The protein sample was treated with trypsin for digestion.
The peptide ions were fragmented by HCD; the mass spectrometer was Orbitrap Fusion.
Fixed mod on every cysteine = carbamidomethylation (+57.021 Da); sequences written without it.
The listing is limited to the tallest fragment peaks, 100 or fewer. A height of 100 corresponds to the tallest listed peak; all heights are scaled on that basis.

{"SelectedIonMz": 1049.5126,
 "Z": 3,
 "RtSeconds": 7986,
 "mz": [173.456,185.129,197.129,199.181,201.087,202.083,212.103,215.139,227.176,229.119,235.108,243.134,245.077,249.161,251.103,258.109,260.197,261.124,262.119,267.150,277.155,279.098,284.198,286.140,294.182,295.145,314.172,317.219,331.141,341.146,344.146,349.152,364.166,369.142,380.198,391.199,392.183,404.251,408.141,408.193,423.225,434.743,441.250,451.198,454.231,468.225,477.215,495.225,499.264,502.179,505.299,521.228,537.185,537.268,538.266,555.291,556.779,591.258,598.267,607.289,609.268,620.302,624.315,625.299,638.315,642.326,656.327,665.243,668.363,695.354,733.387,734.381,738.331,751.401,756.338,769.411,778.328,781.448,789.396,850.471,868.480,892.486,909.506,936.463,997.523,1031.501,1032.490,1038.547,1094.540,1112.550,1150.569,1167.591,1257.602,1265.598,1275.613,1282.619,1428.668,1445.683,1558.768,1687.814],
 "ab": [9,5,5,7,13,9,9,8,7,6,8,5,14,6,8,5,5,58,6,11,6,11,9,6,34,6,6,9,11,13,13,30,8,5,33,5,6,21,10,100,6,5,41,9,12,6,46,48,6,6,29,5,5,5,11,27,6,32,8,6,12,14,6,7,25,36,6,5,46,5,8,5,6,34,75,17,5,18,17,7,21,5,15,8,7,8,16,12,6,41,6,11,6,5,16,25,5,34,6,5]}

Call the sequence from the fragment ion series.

Precursor m/z = 1049.5126, charge = 3+, neutral mass = 3145.516 Da.

y-ion series, C-terminus onward, starting at 19.018 (water plus a proton):
y2 260.197: +241.179 = a gap, perhaps K + L/I
y3 317.219: +57.022 = G
y4 404.251: +87.032 = S
y5 505.299: +101.048 = T
y6 668.363: +163.064 = Y
y7 781.448: +113.085 = L/I
y8 909.506: +128.058 = Q
y9 1038.547: +129.041 = E
y10 1167.591: +129.044 = E
y11 1282.619: +115.028 = D
y12 1445.683: +163.064 = Y
y13 1558.768: +113.085 = L/I
y14 1687.814: +129.046 = E
MH+ - last y ion: 1458.71 = an open gap

b ladder (N-terminus first), start = proton (1.007):
b2 212.103: +211.096 = a gap, perhaps N + P
b3 341.146: +129.043 = E
b4 454.231: +113.085 = L/I
b6 656.327: +202.096 = a gap, perhaps A + M, or T + T
b7 769.411: +113.084 = L/I
b8 868.480: +99.069 = V
b9 997.523: +129.043 = E
b10 1112.550: +115.027 = D
b11 1275.613: +163.063 = Y

The complement of y 1687.814 lies 184.10 from b 1275.613: a gap, perhaps A + L/I, or P + S

What the steps support is [gap 211.096]EL[gap 202.096]LVEDY[gap 184.10]ELYDEEQLYTSG[gap 241.179]; they leave the rest open. Any L could be I.

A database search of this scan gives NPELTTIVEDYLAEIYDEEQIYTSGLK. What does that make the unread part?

211.096 = NP (calculated 211.096)
202.096 = TT (calculated 202.095)
184.10 = LA (calculated 184.121)
241.179 = LK (calculated 241.179)
Calculated mass 3145.523 Da; observed 3145.516 Da.

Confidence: very high
Fragment assignments: 260.197 [y2 +LK] | 317.219 [y3 +G] | 404.251 [y4 +S] | 505.299 [y5 +T] | 668.363 [y6 +Y] | 781.448 [y7 +I] | 909.506 [y8 +Q] | 1038.547 [y9 +E] | 1167.591 [y10 +E] | 1282.619 [y11 +D] | 1445.683 [y12 +Y] | 1558.768 [y13 +I] | 1687.814 [y14 +E] | 936.463 [y16++ +LA] | 212.103 [b2 +NP] | 341.146 [b3 +E] | 454.231 [b4 +L] | 656.327 [b6 +TT] | 769.411 [b7 +I] | 868.480 [b8 +V] | 997.523 [b9 +E] | 1112.550 [b10 +D] | 1275.613 [b11 +Y] | 892.486 [y8-NH3] | 1150.569 [y10-NH3] | 1265.598 [y11-NH3] | 1428.668 [y12-NH3] | 537.268 [b5-H2O] | 638.315 [b6-H2O] | 751.401 [b7-H2O] | 850.471 [b8-H2O] | 1094.540 [b10-H2O] | 1257.602 [b11-H2O] | 314.172 [internal LAE] | 344.146 [internal VED] | 392.183 [internal DYL] | 408.141 [internal EDY] | 502.179 [internal DEEQ] | 521.228 [internal EDYL] | 537.185 [internal YDEE]